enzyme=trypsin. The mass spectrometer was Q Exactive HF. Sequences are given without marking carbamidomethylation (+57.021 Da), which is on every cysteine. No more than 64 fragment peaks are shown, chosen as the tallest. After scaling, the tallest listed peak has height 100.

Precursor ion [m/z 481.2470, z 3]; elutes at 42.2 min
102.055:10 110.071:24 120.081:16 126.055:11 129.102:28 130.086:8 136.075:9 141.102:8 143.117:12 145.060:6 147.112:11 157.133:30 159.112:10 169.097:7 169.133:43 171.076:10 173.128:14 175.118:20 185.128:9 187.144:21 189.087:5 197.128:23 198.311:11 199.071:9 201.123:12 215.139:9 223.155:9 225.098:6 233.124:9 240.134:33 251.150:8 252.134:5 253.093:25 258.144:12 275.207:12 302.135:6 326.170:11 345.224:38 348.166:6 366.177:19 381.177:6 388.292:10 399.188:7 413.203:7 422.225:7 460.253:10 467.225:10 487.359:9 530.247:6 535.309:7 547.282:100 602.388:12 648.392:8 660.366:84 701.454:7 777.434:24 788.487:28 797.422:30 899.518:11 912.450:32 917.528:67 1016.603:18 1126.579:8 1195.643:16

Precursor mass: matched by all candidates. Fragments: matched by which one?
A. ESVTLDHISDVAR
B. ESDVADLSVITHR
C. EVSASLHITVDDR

A, peptide ESVTLDHISDVAR. Matched b and y fragment ions: 8 for A, 1 for B and 2 for C.

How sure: firm
What each peak is:
* 175.118 = y1
* 345.224 = y3
* 460.253 = y4
* 547.282 = y5
* 660.366 = y6
* 797.422 = y7
* 912.450 = y8
* 1126.579 = y10
* 199.071 = b2-H2O
* 399.188 = b4-H2O
* 102.055 = a1
* 189.087 = a2
* 302.135 = int(SDV)
* 366.177 = int(LDH)
* 467.225 = int(TLDH)
* 110.071 = immonium H